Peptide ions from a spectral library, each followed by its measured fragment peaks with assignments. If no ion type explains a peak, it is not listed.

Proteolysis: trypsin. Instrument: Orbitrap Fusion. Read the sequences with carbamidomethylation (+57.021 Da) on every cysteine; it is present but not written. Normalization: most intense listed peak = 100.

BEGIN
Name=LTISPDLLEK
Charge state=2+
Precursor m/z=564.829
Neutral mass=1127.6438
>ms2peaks
129.102 <11%> y1-18
147.112 <15%> y1
187.143 <39%> a2
215.141 <62%> b2
276.154 <11%> y2
300.118 <11%> int SPD
310.218 <19%> b3-18
326.170 <14%> int PDL
389.244 <11%> y3
413.201 <14%> int ISPD
502.324 <38%> y4
568.300 <19%> int PDLLE
696.401 <12%> y6-18
714.406 <70%> y6
801.432 <100%> y7
914.529 <41%> y8
1015.568 <38%> y9
END
Certainty: very high

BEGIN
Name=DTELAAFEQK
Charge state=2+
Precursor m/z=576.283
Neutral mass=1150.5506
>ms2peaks
102.057 <13%> imm E
120.083 <13%> imm F
129.103 <11%> y1-18
147.115 <13%> y1
189.085 <56%> a2
199.073 <51%> b2-18
217.084 <33%> b2
258.144 <16%> y2-17
275.172 <18%> y2
328.116 <100%> b3-18
344.181 <9%> int TEL
346.121 <25%> b3
386.205 <25%> y3-18
404.216 <27%> y3
459.207 <11%> b4
530.254 <14%> b5
551.292 <29%> y4
622.321 <31%> y5
693.364 <74%> y6
806.446 <25%> y7
935.476 <9%> y8
END
Certainty: very high